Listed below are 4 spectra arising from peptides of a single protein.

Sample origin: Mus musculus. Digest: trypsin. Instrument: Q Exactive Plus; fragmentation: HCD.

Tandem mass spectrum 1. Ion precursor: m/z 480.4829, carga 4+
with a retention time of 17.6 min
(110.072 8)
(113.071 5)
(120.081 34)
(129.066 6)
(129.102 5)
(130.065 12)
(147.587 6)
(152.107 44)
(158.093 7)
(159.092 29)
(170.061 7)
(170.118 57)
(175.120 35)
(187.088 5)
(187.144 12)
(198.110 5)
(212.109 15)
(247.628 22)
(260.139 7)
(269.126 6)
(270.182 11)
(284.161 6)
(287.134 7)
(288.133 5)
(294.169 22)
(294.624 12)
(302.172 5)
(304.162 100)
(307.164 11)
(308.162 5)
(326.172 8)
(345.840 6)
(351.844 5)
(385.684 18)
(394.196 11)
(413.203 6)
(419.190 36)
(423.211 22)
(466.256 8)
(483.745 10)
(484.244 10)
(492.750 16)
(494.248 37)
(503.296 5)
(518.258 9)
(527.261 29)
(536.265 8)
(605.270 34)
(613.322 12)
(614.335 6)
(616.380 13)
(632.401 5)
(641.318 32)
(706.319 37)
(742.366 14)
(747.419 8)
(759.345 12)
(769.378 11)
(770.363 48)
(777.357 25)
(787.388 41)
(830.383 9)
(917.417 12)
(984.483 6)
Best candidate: RHEAFEK(hib)SAATWDER [probable, 90%]
Peak labels: 304.162: y2, 770.363: b6, 706.319: y5, 494.248: b4, 419.190: y3, 175.120: y1, 120.081: immonium F, 605.270: y4, 641.318: b5, 159.092: immonium W, 527.261: b8-H2O(2+), 777.357: y6, 423.211: b3, 294.169: b2, 247.628: b4(2+), 385.684: b6(2+), 492.750: b7(2+), 212.109: b3(2+), 742.366: a6, 759.345: y6-H2O, 613.322: a5, 917.417: y8-H2O, 294.624: y4-NH3(2+), 484.244: b7-H2O(2+) isotope, 483.745: b7-H2O(2+), 830.383: y7-H2O, 536.265: b8(2+), 466.256: a4, 110.072: immonium H, 260.139: int. TW-CO, 287.134: y2-NH3, 158.093: y1-NH3, 284.161: int. K(hib)S-H2O, 147.587: b2(2+), 302.172: int. K(hib)S, 288.133: int. TW

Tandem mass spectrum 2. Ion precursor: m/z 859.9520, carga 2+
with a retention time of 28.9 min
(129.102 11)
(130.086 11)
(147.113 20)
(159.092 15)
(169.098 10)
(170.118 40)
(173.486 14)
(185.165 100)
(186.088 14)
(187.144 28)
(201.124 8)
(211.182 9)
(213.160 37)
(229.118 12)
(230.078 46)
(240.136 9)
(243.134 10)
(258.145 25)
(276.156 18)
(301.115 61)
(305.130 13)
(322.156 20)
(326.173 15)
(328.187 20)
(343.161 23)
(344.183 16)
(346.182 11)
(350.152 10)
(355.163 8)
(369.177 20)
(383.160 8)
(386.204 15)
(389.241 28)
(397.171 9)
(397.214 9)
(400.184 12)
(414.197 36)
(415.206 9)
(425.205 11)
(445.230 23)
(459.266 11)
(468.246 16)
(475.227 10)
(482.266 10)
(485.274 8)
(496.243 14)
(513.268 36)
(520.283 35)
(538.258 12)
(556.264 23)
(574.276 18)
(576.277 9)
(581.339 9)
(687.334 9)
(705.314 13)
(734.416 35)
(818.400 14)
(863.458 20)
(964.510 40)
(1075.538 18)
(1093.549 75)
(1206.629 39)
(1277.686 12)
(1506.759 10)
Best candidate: VLDNAIETEK(hib)MIEK [probable, 90%]
Peak labels: 185.165: a2, 1093.549: y8, 301.115: int. DNA, 230.078: int. DN, 964.510: y7, 1206.629: y9, 213.160: b2, 513.268: b5, 414.197: int. LDNA, 520.283: y4, 734.416: y5, 389.241: y3, 258.145: y2-H2O, 343.161: int. LDN, 445.230: int. TEK(hib), 147.113: y1, 863.458: y6, 328.187: b3, 276.156: y2, 1075.538: y8-H2O, 574.276: int. ETEK(hib), 344.183: int. EK(hib), 326.173: int. EK(hib)-H2O, 186.088: int. NA, 496.243: b5-NH3, 1277.686: y10, 229.118: int. LD, 459.266: int. K(hib)MI, 130.086: y1-NH3, 425.205: b4-NH3, 129.102: y1-H2O, 346.182: int. K(hib)M, 1506.759: y12, 243.134: int. IE, 475.227: int. EK(hib)M, 485.274: a5, 201.124: int. LD-CO

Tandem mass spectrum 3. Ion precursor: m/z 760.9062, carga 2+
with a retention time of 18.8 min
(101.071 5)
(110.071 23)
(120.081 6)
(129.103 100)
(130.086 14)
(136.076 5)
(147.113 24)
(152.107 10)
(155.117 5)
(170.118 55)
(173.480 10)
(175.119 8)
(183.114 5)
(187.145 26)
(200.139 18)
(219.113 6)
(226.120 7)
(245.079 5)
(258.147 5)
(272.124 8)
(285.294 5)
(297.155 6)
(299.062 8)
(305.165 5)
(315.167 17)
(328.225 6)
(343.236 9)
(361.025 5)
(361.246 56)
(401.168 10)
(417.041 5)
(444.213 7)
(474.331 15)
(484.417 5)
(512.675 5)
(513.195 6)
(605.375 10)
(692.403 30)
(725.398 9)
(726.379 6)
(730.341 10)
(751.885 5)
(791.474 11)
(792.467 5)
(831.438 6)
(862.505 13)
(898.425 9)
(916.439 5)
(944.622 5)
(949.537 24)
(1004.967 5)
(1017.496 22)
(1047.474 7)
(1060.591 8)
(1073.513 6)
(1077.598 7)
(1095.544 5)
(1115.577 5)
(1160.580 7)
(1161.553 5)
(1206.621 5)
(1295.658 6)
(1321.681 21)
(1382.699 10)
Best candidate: AKDEQSAVSMLK(hib)K [probable, 90%]
Peak labels: 129.103: y1-H2O, 361.246: y2, 692.403: y5, 949.537: y8, 147.113: y1, 1321.681: y11, 200.139: b2, 315.167: b3, 474.331: y3, 130.086: y1-NH3, 862.505: y7, 791.474: y6, 730.341: b7, 605.375: y4, 898.425: b9-H2O, 725.398: y12(2+), 343.236: y2-H2O, 1060.591: y9-NH3, 444.213: b4, 1047.474: b10, 1077.598: y9, 1160.580: b11, 328.225: int. LK(hib), 297.155: b3-H2O, 751.885: precursor-H2O(2+), 245.079: int. DE, 916.439: b9, 101.071: immonium Q, 1206.621: y10, 258.147: int. SAV, 183.114: b2-NH3

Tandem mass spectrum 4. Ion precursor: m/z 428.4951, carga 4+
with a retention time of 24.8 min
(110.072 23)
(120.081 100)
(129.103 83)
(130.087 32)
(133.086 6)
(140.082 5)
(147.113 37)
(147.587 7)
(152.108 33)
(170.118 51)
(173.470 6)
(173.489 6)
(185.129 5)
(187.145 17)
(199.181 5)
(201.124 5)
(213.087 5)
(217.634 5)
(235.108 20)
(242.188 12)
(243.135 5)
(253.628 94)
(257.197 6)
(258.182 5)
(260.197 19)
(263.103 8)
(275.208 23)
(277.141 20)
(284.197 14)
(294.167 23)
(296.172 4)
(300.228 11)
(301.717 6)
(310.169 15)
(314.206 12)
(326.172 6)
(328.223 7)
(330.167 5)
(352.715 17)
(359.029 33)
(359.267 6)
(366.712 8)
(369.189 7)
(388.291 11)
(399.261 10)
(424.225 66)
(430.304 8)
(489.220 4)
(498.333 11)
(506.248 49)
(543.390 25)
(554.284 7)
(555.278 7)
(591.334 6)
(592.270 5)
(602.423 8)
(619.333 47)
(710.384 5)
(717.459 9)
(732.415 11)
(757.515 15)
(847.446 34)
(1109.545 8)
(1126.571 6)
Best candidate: HRPDLIDFDK(hib)LKK [probable, 90%]
Peak labels: 120.081: immonium F, 253.628: b4(2+), 129.103: y1-H2O, 424.225: b7(2+), 506.248: b4, 619.333: b5, 147.113: y1, 847.446: b7, 130.087: y1-NH3, 294.167: b2, 110.072: immonium H, 275.208: y2, 235.108: int. DF-CO, 277.141: b2-NH3, 310.169: b5(2+), 242.188: int. LK, 732.415: b6, 388.291: y3, 300.228: int. K(hib)L-CO, 717.459: y5, 602.423: y4, 263.103: int. DF, 1109.545: b9, 366.712: b6(2+), 147.587: b2(2+), 555.278: b9(2+), 554.284: int. PDLID, 369.189: int. RPD, 328.223: int. K(hib)L, 591.334: a5, 257.197: y2-H2O, 301.717: y4(2+), 326.172: int. PDL, 330.167: int. DK(hib), 213.087: int. PD, 258.182: y2-NH3, 489.220: b4-NH3

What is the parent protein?
Spectrin beta chain, non-erythrocytic 1 (Sptbn1, Q62261).